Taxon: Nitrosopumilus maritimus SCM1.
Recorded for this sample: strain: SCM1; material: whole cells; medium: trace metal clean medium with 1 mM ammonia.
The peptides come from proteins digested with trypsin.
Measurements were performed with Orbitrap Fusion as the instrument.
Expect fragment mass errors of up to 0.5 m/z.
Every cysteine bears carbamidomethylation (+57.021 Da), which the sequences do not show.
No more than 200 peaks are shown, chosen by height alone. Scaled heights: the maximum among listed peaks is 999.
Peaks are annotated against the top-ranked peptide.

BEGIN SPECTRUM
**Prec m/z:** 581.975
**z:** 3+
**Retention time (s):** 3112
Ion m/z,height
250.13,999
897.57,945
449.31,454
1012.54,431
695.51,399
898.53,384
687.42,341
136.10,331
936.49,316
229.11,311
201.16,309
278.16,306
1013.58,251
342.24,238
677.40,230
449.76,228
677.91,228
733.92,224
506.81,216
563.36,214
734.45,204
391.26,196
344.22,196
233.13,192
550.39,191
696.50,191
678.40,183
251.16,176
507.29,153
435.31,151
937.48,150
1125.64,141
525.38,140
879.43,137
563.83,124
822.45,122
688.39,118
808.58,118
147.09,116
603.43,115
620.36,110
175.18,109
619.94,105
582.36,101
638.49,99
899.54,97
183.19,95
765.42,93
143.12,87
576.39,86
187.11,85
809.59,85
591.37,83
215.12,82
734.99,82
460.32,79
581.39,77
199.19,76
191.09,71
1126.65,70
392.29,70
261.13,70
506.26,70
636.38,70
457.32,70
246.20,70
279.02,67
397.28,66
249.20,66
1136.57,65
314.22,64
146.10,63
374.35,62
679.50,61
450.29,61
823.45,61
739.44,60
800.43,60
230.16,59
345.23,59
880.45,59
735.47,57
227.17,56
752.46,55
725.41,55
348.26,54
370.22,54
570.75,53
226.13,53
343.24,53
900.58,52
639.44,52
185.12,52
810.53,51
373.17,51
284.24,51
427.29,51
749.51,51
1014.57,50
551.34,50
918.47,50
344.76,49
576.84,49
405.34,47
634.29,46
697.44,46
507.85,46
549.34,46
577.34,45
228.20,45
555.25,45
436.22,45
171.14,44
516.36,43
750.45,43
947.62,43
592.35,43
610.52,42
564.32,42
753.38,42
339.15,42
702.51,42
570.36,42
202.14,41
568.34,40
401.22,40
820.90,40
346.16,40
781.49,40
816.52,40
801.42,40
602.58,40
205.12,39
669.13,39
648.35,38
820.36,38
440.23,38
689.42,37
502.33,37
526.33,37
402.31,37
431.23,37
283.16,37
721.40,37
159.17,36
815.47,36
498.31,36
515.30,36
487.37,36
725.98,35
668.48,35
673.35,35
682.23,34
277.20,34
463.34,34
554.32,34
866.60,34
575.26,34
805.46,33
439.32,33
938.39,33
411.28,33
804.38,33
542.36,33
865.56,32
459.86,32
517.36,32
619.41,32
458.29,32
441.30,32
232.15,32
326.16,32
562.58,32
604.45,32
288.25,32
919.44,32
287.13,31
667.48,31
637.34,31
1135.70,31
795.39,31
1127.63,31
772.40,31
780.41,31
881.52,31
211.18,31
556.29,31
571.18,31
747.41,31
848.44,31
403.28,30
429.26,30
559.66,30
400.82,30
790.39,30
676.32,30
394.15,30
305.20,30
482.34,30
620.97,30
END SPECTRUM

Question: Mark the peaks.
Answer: 250.13 = a2, 897.57 = y7, 449.31 = y7²⁺, 1012.54 = y8, 898.53 = y7 isotope, 687.42 = y5, 136.10 = Y immonium, 278.16 = b2, 1013.58 = y8 isotope, 677.40 = y11²⁺, 733.92 = y12²⁺, 506.81 = y8²⁺, 563.36 = y9²⁺, 391.26 = b3, 344.22 = y5²⁺, 550.39 = y4, 435.31 = y3, 1125.64 = y9, 688.39 = y5 isotope, 175.18 = y1, 619.94 = y10²⁺, 591.37 = a5, 1126.65 = y9 isotope, 392.29 = b3 isotope, 506.26 = b4, 551.34 = y4 isotope, 436.22 = y3 isotope, 619.41 = b5, 288.25 = y2

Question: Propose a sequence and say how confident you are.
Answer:
1) NYLDIIDPIHDFIR (prob. 99%)

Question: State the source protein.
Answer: Metal dependent phosphohydrolase (Nmar_1706, A9A2S5), residues 4 to 17.

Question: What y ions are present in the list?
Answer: y1, y2, y3, y4, y5, y7, y8, y9, y10, y11 and y12.

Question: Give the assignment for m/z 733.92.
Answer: Peak at m/z 733.92, assigned y12²⁺: the last 12 residues (LDIIDPIHDFIR), charge 2+.

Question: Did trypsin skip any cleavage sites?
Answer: There are none.